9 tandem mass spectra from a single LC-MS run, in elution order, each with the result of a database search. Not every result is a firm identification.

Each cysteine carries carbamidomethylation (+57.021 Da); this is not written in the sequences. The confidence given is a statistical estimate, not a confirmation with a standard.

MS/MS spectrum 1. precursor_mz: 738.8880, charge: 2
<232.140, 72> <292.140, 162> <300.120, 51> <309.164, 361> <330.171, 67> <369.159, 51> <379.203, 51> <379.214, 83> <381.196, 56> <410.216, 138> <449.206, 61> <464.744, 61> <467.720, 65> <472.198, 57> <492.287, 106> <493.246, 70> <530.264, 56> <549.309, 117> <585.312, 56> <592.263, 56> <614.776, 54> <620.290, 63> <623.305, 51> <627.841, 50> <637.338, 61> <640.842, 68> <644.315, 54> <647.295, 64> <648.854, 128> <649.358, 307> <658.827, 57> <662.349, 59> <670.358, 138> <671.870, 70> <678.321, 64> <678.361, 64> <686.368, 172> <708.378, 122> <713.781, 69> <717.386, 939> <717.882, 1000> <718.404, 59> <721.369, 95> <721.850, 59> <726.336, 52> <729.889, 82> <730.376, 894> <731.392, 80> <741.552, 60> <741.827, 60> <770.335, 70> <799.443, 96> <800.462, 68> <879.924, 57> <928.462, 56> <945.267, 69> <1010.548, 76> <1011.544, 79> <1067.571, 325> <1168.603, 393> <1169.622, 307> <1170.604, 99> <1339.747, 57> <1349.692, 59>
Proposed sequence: HK[Carbamyl]TGPNLHGLFGR (85%)
Assigned peaks: 730.38 = p-17(2+); 1168.60 = y11; 309.16 = b2; 1067.57 = y10; 686.37 = y6; 292.14 = b2-17; 410.22 = b3; 670.36 = y12(2+); 549.31 = y5; 492.29 = y4; 799.44 = y7; 379.21 = y3; 729.89 = p-18(2+); 1011.54 = y9+i; 1010.55 = y9; 232.14 = y2; 493.25 = b9(2+); 678.32 = b6; 464.74 = b8(2+); 1339.75 = y12; 928.46 = b8

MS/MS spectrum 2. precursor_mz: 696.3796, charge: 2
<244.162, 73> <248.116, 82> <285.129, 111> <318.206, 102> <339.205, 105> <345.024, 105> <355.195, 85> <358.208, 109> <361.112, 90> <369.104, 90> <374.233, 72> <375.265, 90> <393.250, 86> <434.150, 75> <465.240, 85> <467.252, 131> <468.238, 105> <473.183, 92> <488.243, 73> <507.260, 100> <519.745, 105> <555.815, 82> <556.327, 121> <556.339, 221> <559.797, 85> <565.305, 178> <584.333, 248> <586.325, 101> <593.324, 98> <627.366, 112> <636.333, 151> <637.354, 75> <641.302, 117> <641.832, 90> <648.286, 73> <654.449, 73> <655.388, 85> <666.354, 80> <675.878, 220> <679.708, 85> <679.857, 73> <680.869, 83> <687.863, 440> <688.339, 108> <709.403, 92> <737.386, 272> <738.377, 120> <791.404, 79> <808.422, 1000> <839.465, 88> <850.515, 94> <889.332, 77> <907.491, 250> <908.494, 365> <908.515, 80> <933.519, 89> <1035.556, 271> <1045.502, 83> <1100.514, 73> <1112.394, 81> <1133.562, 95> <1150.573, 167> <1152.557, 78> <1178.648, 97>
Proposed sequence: KLDQVATAVYQR (99%)
Assigned peaks: 808.42 = y7; 687.86 = p-17(2+); 737.39 = y6; 1035.56 = y9; 907.49 = y8; 584.33 = b5; 556.34 = a5; 565.31 = y4; 1150.57 = y10; 636.33 = y5; 467.25 = b4-18; 468.24 = b4-17; 908.52 = b9-18; 791.40 = y7-17; 637.35 = b6-18

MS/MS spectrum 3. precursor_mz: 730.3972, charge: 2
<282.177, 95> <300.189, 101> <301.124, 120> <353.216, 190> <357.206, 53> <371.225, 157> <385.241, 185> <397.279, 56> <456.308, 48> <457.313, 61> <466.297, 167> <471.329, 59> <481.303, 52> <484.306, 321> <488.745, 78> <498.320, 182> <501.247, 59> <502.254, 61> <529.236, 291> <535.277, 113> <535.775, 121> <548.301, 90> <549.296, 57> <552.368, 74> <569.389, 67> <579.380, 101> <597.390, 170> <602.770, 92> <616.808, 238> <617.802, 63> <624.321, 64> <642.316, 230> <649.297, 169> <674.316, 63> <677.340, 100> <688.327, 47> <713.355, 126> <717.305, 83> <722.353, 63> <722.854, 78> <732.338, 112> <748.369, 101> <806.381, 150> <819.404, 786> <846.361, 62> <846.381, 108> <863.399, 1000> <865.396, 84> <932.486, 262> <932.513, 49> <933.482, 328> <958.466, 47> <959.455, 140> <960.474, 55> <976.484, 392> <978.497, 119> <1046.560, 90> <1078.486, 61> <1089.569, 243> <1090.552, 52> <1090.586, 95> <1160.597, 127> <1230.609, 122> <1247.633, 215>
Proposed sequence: LVSALIGEEK[Carbamyl]ETK (85%)
Assigned peaks: 863.40 = y7; 976.48 = y8; 484.31 = b5; 1089.57 = y9; 1247.63 = y11; 353.22 = b4-18; 385.24 = int. SALI; 597.39 = b6; 466.30 = b5-18; 371.23 = b4; 806.38 = y6; 959.46 = y8-17; 1160.60 = y10; 1230.61 = y11-17; 846.38 = y7-17; 579.38 = b6-18; 300.19 = b3; 677.34 = y5; 282.18 = b3-18; 548.30 = y4; 488.75 = y8(2+); 624.32 = y11(2+); 958.47 = y8-18

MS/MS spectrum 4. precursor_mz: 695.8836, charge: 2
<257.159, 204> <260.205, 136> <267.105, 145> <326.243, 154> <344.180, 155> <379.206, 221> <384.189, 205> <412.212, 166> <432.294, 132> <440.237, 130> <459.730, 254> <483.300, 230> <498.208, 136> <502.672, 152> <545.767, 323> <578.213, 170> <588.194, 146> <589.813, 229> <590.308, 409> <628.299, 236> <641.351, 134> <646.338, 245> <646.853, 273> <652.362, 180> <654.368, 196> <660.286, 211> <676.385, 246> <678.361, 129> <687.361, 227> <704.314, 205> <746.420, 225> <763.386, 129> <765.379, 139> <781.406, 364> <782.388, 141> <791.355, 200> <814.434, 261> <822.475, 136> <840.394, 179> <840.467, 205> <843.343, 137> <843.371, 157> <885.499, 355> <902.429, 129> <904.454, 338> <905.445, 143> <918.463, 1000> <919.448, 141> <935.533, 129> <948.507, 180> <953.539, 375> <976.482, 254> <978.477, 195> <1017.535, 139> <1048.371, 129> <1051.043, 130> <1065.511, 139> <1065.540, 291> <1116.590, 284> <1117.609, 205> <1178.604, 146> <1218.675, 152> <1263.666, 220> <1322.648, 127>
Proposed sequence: VILFHETLYQK (99%)
Assigned peaks: 918.46 = y7; 953.54 = b8; 781.41 = y6; 1065.54 = y8; 1116.59 = b9; 459.73 = y7(2+); 589.81 = y9(2+); 687.36 = p-17(2+); 840.47 = b7; 257.16 = y2-18; 652.36 = y5; 344.18 = int. ETL; 326.24 = b3; 1178.60 = y9; 763.39 = y6-18; 935.53 = b8-18

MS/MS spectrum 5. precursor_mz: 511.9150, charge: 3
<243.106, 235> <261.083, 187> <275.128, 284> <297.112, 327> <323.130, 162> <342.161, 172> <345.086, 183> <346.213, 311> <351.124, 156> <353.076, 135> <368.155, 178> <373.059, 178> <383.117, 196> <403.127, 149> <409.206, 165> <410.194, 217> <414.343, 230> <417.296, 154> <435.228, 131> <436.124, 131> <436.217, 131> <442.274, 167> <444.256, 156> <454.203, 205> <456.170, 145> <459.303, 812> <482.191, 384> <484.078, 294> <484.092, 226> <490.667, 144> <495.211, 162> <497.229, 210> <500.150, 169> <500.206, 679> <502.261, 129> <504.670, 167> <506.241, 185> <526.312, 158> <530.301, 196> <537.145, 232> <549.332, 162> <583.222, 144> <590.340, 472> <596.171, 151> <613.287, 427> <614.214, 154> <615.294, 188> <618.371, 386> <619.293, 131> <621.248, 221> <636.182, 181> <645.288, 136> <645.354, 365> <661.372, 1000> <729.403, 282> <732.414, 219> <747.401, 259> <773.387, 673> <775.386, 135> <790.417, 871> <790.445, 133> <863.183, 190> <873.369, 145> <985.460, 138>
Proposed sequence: QNAADIMEAMLK[Carbamyl]R (90%)
Assigned peaks: 661.37 = y5; 790.42 = y6; 459.30 = y3; 500.21 = b5; 773.39 = y6-17; 590.34 = y4; 613.29 = b6; 482.19 = b5-18; 297.11 = b3-17; 346.21 = y2; 243.11 = b2; 506.24 = p-17(3+); 368.16 = b4-17; 442.27 = y3-17; 873.37 = b8

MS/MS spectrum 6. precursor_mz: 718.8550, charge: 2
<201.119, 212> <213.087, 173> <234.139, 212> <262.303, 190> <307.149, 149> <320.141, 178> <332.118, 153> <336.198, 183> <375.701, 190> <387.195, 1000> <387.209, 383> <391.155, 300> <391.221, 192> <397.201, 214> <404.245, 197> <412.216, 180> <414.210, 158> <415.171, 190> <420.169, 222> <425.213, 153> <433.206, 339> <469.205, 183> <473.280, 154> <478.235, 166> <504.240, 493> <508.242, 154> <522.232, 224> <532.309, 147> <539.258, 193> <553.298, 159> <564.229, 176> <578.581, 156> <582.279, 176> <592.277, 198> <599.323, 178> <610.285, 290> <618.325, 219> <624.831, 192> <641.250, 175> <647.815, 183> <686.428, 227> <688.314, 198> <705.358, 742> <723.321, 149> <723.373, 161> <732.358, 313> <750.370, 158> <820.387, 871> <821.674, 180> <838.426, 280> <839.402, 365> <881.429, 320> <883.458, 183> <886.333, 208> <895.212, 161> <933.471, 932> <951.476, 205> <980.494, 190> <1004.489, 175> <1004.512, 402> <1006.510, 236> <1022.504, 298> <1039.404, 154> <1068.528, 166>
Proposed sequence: GDFIALDLGGS[Dehydrated]SFR (20%) / GDFIALDLGGSS[Dehydrated]FR (20%)
The fragments leave the site open.
Assigned peaks, taking the likeliest candidate: 933.47 = y9; 820.39 = y8; 705.36 = y7; 504.24 = b5; 1004.51 = y10; 433.21 = b4; 732.36 = b7; 592.28 = y6; 599.32 = b6-18; 478.24 = y4

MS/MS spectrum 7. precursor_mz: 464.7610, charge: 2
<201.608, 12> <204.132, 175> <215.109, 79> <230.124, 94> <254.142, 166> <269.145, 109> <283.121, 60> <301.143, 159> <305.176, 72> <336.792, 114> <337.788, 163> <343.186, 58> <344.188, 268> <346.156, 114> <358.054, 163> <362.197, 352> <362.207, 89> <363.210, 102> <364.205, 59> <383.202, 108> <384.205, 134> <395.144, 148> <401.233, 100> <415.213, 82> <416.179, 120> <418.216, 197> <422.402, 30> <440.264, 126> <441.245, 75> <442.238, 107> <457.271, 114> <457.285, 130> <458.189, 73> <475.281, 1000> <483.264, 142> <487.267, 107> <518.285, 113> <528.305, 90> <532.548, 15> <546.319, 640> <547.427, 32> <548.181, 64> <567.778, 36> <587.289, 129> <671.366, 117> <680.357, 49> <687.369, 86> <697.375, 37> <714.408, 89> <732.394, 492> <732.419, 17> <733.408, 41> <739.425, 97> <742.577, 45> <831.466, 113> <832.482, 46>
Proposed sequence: PVWAIGTGK (99%)
Assigned peaks: 475.28 = y5; 546.32 = y6; 732.39 = y7; 362.20 = y4; 344.19 = y4-18; 204.13 = y2; 457.27 = y5-18; 831.47 = y8; 383.20 = b3; 528.31 = y6-18; 305.18 = y3

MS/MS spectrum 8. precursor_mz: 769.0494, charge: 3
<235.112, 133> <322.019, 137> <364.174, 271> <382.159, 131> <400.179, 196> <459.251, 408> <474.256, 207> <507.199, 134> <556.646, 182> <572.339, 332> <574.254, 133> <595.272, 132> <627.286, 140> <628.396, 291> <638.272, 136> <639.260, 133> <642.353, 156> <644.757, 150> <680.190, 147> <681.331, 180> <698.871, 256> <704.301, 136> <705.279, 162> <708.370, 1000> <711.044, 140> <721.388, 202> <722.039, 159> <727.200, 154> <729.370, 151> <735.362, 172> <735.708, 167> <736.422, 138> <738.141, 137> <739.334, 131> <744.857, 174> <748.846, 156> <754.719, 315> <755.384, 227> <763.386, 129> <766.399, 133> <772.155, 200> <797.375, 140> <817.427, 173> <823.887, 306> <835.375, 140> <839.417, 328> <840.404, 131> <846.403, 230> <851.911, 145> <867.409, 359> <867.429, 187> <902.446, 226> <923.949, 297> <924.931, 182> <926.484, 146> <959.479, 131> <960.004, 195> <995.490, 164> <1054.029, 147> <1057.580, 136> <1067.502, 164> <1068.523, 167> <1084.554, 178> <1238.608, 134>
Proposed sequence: TPFLLSGTSYK[Carbamyl]DLMPHDLAR (35%)
Assigned peaks: 708.37 = y6; 459.25 = b4; 867.41 = y15(2+); 572.34 = b5; 839.42 = y7; 823.89 = y14(2+); 923.95 = y16(2+); 474.26 = y4; 744.86 = y12(2+); 817.43 = b8; 1054.03 = y18(2+); 1238.61 = y10; 763.39 = p-17(3+)

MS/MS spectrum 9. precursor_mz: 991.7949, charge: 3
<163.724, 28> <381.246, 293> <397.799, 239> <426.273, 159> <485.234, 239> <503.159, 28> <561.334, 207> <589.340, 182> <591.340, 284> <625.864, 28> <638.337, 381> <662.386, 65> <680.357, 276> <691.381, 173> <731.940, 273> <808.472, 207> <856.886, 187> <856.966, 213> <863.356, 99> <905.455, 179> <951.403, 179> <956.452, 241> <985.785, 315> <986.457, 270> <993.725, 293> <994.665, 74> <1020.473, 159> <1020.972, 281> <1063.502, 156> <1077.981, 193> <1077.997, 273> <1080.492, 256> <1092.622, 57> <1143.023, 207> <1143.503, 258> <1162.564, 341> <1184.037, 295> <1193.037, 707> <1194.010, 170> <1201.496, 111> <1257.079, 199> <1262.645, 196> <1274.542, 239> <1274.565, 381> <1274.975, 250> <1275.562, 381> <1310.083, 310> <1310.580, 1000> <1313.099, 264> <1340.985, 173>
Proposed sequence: AGILAYTEDEVVSTDFVGDSHSSIFDAK (90%)
Assigned peaks: 1193.04 = y22(2+); 1274.57 = y23(2+); 1162.56 = b11; 985.79 = p-18(3+); 1310.08 = y24(2+); 1184.04 = y22-18(2+); 1020.97 = y19(2+)+i; 680.36 = y6; 1078.00 = y20(2+); 561.33 = a6; 856.89 = y16(2+); 589.34 = b6; 426.27 = b5; 1020.47 = y19(2+); 1063.50 = b10

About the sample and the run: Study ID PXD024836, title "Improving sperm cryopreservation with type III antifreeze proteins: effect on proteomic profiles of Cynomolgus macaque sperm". Conditions of this sample: organism: Macaca fascicularis; material: sperm. The protease used was trypsin. The data come from timsTOF Pro.